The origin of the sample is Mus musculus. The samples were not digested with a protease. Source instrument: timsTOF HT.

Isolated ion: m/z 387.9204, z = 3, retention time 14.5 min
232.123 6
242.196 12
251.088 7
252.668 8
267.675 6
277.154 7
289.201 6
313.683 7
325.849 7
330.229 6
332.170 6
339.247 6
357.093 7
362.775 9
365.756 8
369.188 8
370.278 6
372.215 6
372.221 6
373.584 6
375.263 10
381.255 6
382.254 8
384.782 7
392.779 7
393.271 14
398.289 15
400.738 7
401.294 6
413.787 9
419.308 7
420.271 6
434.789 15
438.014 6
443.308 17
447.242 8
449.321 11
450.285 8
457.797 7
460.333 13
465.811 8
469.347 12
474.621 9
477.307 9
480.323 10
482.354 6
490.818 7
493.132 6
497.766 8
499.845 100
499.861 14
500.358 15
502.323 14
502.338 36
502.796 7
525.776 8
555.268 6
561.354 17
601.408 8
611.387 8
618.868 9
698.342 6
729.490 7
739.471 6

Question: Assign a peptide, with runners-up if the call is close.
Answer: YLRKVIRLT
ID confidence: high

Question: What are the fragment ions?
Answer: b2 = 277.15 | y3-NH3 = 372.22 | precursor-NH3 3+ = 382.25 | int LRK = 398.29 | y7-NH3 2+ = 434.79 | y7 2+ = 443.31 | y8 2+ = 499.85 | y4 = 502.34 | b4 = 561.35 | y5 = 601.41 | y6 = 729.49

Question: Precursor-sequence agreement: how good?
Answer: The calculated m/z is 387.9204, so the error is 0.0 ppm.